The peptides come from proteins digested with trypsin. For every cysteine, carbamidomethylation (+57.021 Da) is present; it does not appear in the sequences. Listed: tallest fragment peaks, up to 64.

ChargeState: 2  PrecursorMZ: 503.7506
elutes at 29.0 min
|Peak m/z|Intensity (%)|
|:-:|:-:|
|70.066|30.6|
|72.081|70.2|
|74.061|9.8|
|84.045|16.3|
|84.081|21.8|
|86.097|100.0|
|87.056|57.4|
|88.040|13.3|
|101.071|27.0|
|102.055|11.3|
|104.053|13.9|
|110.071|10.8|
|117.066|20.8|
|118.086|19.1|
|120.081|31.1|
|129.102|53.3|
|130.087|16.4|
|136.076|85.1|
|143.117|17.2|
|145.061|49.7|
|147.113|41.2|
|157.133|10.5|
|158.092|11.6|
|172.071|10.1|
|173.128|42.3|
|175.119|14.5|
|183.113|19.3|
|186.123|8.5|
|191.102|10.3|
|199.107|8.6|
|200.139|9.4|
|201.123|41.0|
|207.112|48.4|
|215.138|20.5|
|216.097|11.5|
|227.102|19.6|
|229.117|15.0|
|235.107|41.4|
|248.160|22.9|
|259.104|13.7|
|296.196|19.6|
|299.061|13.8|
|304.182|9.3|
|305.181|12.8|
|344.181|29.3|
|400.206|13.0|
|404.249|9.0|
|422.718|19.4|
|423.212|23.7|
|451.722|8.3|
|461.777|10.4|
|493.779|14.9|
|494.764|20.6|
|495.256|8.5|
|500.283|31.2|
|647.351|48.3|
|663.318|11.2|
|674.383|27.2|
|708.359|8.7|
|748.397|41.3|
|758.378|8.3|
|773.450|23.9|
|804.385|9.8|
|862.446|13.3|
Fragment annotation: y1 +V at 118.086, y3 +PE at 344.181, y4 +R at 500.283, y5 +F at 647.351, y6 +T at 748.397, y7 +N at 862.446, b2 +SG at 145.061, b3 +N at 259.104, b6 +TFR at 663.318, y2-H2O at 229.117, y7-H2O++ at 422.718, y7-NH3++ at 423.212, y8-NH3++ at 451.722, a2 at 117.066, Imm-P at 70.066, Imm-V at 72.081, Imm-T at 74.061, Imm-E-H2O at 84.045, Imm-N at 87.056, Imm-E at 102.055, Imm-F at 120.081
Top candidate: SGNTFRPEV, probability 99%
Modifications: none; Theoretical neutral mass: 1005.4880 Da; Cleavages seen: 6 of 8; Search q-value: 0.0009; Peptide ends: one end was not made by the enzyme